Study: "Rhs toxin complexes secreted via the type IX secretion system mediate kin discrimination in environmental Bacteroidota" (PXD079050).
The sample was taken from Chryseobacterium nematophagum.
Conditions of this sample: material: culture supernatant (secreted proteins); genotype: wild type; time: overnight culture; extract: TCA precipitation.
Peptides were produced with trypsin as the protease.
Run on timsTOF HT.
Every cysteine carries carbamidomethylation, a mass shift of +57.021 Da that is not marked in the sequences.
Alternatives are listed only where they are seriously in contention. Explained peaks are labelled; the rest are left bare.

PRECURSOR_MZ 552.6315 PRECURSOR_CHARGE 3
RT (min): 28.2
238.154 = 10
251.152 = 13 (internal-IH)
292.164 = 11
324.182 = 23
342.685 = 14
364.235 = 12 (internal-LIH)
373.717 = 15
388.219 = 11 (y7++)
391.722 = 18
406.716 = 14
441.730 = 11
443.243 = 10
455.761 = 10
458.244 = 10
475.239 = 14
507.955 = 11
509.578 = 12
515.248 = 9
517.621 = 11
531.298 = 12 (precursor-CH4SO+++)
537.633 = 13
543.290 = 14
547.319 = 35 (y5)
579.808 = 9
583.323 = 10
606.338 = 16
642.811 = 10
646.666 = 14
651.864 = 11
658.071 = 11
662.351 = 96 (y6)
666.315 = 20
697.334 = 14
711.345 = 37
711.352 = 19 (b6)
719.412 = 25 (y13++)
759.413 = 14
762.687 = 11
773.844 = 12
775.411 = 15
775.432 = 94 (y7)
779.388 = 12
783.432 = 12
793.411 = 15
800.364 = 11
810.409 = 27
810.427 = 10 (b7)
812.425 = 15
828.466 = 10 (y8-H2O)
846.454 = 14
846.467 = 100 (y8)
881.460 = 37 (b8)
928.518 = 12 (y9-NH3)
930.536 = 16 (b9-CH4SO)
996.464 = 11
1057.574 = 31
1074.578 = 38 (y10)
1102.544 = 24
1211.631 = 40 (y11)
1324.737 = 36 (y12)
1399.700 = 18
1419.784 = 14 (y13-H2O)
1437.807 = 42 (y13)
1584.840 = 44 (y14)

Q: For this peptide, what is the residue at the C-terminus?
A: The residue is lysine (K).

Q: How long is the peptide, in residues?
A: 15 residues.

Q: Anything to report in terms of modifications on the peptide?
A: Yes (oxidation on M2).

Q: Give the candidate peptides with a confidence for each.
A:
* AM[+15.9949]LIHEVALDTNGKK | confident

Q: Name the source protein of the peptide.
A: Aminopeptidase N (D1632_07385, A0A3M7LBM9), residues 82 to 96.

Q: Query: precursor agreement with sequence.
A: theoretical_mz=552.6310; error=+0.9 ppm.

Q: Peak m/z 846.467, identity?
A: That's y8 at m/z 846.467, in other words the last 8 residues (ALDTNGKK), charge 1+.